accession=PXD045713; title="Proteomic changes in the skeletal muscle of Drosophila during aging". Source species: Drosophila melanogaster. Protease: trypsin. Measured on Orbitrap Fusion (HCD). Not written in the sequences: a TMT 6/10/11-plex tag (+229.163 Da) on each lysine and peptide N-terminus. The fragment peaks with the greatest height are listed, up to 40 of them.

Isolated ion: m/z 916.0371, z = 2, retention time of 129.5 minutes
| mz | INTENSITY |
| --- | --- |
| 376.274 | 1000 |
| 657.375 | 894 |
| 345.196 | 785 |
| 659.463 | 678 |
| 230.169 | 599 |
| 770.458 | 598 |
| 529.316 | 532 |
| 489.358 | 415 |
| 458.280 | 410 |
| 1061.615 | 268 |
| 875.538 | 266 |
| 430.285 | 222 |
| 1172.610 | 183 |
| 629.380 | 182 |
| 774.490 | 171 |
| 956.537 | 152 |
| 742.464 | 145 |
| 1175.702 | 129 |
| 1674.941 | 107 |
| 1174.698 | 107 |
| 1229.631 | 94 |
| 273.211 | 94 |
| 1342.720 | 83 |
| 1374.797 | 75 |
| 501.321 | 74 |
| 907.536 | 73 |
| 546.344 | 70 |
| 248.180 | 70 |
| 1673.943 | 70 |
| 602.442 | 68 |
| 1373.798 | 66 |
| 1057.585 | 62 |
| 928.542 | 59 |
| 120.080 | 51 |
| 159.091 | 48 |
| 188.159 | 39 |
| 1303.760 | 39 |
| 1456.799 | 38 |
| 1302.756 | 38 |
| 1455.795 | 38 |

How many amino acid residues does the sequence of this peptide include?
12 residues.

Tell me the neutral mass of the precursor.
Using (m/z − 1.00728) × 2, the mass is 1830.060 Da.

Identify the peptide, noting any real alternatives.
DIAQLWTDGLIK
Certainty: 0.99

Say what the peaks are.
376.27	y(1)
489.36	y(2)
602.44	y(3)
659.46	y(4)
774.49	y(5)
875.54	y(6)
1061.62	y(7)
1174.70	y(8)
1302.76	y(9)
1373.80	y(10)
345.20	b(1)
458.28	b(2)
529.32	b(3)
657.38	b(4)
770.46	b(5)
956.54	b(6)
1057.59	b(7)
1172.61	b(8)
1229.63	b(9)
1342.72	b(10)
1455.80	b(11)
430.29	a(2)
501.32	a(3)
629.38	a(4)
742.46	a(5)
928.54	a(6)
159.09	imm(W)
230.17	whole tag
1175.70	y(8) M+1
1303.76	y(9) M+1
1374.80	y(10) M+1
1456.80	b(11) M+1

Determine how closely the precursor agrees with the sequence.
The mass error is -3.3 ppm, as the calculated m/z is 916.0401.

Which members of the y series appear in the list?
y1, y2, y3, y4, y5, y6, y7, y8, y9 and y10.